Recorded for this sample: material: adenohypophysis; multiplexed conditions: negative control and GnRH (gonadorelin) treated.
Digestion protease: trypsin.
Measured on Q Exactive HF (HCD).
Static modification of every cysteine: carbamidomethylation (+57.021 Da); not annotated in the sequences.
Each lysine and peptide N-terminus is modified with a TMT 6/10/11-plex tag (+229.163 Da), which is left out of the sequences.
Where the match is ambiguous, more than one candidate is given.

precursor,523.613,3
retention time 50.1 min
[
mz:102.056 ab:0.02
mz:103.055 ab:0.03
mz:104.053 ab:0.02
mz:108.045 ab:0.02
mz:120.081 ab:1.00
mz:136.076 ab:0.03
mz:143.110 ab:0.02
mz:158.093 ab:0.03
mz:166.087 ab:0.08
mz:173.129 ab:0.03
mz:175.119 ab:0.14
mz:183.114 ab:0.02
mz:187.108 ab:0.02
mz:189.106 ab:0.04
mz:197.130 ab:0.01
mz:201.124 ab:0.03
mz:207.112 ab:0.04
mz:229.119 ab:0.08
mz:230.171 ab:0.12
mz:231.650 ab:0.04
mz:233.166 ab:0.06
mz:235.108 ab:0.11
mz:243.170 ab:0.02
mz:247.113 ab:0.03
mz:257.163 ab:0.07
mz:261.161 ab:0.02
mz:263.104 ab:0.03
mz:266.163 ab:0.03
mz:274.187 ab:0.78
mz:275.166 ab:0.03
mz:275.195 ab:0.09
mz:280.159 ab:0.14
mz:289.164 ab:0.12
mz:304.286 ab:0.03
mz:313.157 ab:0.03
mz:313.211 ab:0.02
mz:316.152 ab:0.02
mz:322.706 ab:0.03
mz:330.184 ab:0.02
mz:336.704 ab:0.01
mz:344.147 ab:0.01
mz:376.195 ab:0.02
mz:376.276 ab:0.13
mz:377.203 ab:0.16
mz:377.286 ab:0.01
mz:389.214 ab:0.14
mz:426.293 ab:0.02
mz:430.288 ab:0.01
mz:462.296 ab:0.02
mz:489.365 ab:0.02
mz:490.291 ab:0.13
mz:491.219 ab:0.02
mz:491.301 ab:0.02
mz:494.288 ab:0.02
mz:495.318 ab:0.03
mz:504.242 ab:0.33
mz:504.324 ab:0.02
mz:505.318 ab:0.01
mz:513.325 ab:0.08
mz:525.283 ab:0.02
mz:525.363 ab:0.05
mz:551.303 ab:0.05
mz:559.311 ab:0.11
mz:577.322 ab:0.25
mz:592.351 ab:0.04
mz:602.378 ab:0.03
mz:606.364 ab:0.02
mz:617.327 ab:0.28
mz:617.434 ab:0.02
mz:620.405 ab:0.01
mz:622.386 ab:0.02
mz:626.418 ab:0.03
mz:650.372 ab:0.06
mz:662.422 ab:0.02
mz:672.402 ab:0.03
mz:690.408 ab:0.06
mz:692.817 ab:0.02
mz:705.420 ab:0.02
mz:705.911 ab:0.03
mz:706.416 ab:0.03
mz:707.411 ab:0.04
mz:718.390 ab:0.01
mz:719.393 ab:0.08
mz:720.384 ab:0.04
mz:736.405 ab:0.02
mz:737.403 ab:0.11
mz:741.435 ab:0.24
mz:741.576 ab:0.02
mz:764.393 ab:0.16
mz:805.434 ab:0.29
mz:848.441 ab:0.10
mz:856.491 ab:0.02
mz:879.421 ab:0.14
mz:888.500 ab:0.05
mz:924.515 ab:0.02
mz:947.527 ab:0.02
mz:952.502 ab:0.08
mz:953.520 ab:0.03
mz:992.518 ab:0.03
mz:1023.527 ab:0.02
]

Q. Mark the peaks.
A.
104.053	imm M
120.081	imm F
158.093	y1-NH3
173.129	internal LS-CO
175.119	y1
183.114	internal LS-H2O
201.124	internal LS
229.119	internal LD
230.171	intact tag
233.166	internal FL-CO
235.108	internal DF-CO
257.163	y2-NH3
261.161	internal FL
263.104	internal DF
274.187	y2
316.152	internal SLD
344.147	internal LDD
377.203	b1
389.214	y3
426.293	b2-CH4SO
462.296	a2
490.291	b2
504.242	y4
513.325	b3-CH4SO
559.311	b3-H2O
577.322	b3
617.327	y5
672.402	b4-H2O
690.408	b4
741.435	b5-CH4SO
764.393	y6
805.434	b5
879.421	y7
888.500	b6-CH4SO
952.502	b6

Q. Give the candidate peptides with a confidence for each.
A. M(ox)LSLDFLDDVR
How sure: very high